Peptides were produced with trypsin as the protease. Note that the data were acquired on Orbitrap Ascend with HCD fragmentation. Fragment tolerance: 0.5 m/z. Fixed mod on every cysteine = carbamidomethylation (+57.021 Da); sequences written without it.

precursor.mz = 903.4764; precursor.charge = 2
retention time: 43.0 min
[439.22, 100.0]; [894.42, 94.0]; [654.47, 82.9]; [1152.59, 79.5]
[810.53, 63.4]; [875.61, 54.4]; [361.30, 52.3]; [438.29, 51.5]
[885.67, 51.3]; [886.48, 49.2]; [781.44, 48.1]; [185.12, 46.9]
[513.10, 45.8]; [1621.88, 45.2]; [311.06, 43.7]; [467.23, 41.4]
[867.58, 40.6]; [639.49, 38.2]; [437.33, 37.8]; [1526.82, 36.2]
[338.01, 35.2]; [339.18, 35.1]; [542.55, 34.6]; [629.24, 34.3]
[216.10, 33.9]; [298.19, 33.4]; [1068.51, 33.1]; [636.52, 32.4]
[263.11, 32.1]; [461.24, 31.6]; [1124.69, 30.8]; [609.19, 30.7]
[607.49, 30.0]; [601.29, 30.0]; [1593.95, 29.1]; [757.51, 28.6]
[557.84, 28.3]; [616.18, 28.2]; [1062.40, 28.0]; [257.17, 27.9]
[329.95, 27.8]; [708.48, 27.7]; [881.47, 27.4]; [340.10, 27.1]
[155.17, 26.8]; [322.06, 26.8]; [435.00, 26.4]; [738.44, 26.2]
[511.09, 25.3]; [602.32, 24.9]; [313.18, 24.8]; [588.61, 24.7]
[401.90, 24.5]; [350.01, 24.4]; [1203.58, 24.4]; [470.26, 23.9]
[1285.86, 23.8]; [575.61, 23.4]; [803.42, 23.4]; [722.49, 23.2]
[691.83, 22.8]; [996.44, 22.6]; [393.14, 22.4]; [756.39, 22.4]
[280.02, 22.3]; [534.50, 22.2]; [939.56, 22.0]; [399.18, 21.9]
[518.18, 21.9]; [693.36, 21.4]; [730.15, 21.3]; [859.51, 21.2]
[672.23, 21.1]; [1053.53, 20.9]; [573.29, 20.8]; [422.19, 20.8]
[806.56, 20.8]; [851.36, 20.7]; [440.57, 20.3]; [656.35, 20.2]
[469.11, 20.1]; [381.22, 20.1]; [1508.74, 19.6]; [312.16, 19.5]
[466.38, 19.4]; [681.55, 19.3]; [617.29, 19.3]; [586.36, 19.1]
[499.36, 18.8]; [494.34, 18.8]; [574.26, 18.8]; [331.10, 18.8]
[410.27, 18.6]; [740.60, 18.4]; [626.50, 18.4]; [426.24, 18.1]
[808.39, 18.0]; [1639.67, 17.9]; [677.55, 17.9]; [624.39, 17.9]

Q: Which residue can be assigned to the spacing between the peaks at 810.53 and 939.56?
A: The spacing comes out at 129.03. That corresponds to glutamate (E), residue mass 129.04.

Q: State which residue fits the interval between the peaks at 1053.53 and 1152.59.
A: Difference 99.06, in line with valine (V) (residue mass 99.07).

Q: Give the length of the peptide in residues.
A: A total of 16 residues.

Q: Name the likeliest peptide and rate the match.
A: IR[+10.0083]LESEEEGVPSTAIR[+10.0083]
Posterior probability: 0.99

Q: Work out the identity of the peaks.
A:
- 894.42: precursor-H2O++
- 654.47: y6
- 1152.59: b10
- 810.53: y8
- 185.12: y1
- 1621.88: b15
- 867.58: b7
- 1526.82: y14
- 298.19: y2
- 1068.51: y10
- 738.44: b6
- 470.26: y4
- 996.44: b8
- 939.56: y9
- 1053.53: b9
- 1508.74: b14
- 494.34: a4